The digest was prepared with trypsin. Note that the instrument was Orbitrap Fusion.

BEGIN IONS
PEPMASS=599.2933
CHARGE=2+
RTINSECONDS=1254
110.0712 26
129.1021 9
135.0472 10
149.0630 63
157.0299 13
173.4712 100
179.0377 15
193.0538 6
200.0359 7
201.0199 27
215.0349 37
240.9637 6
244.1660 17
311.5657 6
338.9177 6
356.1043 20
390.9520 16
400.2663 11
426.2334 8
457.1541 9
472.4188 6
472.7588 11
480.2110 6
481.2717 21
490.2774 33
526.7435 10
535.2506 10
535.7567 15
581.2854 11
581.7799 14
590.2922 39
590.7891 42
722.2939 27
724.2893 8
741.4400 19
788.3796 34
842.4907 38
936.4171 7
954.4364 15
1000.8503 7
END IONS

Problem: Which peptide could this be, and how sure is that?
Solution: C(cm)GHTNNLRPK - 0.99

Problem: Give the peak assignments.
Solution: imm H (110.0712), y(1)-H2O (129.1021), y(2) (244.1660), b(3) (356.1043), y(3) (400.2663), b(4) (457.1541), y(8)-H2O^2 (481.2717), y(8)^2 (490.2774), precursor-H2O^2 (590.2922), precursor-NH3^2 (590.7891), y(6) (741.4400), y(7) (842.4907), b(8)-H2O (936.4171), b(8) (954.4364)